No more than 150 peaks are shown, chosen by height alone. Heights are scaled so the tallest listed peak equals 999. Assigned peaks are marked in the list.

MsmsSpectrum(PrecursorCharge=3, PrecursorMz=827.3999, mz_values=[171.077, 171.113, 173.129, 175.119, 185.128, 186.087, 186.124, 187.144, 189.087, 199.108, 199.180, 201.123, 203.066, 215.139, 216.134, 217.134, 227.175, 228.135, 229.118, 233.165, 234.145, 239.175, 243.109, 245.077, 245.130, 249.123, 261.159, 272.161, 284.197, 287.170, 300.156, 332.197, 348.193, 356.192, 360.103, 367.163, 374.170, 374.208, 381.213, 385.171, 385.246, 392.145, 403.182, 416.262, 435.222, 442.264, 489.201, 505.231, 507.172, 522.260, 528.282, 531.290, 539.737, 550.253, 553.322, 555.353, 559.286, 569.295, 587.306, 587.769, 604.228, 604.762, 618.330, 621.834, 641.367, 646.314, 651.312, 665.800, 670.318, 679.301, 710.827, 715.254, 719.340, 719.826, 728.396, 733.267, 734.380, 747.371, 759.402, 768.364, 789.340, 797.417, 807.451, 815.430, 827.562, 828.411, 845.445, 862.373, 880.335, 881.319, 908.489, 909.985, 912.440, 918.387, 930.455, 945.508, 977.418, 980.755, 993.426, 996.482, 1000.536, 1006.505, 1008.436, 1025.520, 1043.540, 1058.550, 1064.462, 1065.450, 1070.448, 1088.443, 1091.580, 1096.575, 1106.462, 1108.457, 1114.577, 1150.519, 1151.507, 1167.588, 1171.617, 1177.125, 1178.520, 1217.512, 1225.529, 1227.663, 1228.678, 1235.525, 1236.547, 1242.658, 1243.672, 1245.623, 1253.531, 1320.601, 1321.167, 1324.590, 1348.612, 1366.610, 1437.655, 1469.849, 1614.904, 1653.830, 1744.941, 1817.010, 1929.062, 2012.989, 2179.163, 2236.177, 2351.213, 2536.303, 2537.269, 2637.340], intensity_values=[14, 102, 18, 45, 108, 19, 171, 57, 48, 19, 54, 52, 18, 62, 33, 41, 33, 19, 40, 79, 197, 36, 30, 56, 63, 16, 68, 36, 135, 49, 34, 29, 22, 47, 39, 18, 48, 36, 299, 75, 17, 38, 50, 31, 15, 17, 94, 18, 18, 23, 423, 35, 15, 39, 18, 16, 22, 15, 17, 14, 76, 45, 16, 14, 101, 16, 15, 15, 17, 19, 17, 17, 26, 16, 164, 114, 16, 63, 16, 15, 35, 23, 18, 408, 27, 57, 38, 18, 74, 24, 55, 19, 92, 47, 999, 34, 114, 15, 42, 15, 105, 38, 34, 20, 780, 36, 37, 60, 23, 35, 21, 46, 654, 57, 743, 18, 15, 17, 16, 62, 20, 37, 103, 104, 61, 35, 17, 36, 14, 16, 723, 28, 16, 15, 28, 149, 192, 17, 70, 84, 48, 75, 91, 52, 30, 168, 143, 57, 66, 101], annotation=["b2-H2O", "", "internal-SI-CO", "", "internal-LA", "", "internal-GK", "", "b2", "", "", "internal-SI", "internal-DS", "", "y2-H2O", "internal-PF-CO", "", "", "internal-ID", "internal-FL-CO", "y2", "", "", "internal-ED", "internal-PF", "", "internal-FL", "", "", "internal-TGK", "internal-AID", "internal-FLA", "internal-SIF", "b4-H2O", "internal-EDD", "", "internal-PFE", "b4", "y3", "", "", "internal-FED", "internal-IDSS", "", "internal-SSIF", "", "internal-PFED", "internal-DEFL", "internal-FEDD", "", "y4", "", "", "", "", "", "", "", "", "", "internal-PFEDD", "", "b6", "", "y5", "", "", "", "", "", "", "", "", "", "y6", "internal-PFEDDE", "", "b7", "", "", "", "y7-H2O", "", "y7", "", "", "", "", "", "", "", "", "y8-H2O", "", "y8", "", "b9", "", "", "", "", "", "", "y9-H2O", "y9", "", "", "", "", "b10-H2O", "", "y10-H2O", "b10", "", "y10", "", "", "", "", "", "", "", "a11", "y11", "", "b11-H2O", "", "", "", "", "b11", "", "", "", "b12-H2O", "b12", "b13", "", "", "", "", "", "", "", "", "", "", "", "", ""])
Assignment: STGKPFEDDEFLAIDSSIFFSK - near certain, 99%
Mods: none
Molecular formula: C114H166N24O38
Mass error: -0.7 ppm
Share of listed intensity explained: 69%
Bond coverage: 16 of 21
Protein match: Uncharacterized protein (NEMVEDRAFT_v1g243450, A7S7W7)
Location: 15-36
Species: Nematostella vectensis
Neutral mass: 2479.178 Da

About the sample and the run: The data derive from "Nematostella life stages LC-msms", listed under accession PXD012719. Sampled organism(s): Nematostella vectensis. Digestion protease: trypsin. Data acquired on Q Exactive. Fragment m/z values are singly charged equivalents where a charge could be assigned, and as recorded otherwise.